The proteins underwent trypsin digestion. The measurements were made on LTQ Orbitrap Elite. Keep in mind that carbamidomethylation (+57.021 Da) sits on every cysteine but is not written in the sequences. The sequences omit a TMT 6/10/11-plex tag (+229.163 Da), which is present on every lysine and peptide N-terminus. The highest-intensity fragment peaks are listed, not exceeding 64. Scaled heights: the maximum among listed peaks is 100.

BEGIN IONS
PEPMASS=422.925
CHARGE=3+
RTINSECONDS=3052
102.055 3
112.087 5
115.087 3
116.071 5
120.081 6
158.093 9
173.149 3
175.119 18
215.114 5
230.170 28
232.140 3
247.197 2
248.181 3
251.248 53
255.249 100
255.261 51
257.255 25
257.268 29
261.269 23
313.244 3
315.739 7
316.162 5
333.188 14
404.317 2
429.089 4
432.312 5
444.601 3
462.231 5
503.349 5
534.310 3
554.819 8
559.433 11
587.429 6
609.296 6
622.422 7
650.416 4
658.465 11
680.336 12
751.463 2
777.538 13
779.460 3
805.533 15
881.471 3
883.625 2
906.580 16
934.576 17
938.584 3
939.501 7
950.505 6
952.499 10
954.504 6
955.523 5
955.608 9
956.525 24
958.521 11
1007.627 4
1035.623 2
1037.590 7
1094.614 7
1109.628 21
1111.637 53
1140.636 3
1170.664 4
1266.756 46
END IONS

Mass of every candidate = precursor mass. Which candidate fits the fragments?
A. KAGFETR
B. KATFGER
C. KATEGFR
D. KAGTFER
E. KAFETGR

KAFETGR, option E. Per candidate, the matched b and y ions number 5 for A, 6 for B, 5 for C, 5 for D and 11 for E.

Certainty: very strong
Explained peaks:
- imm(E), 102.055
- imm(R-NH3), 112.087
- imm(F), 120.081
- y1-NH3, 158.093
- y1, 175.119
- y2-NH3, 215.114
- intact tag, 230.170
- y2, 232.140
- y3-NH3, 316.162
- y3, 333.188
- y4, 462.231
- a1, 559.433
- b1, 587.429
- y5, 609.296
- b2, 658.465
- y6, 680.336
- a3, 777.538
- b3, 805.533
- a4, 906.580
- b4, 934.576
- a5, 1007.627
- b5, 1035.623
- precursor, 1266.756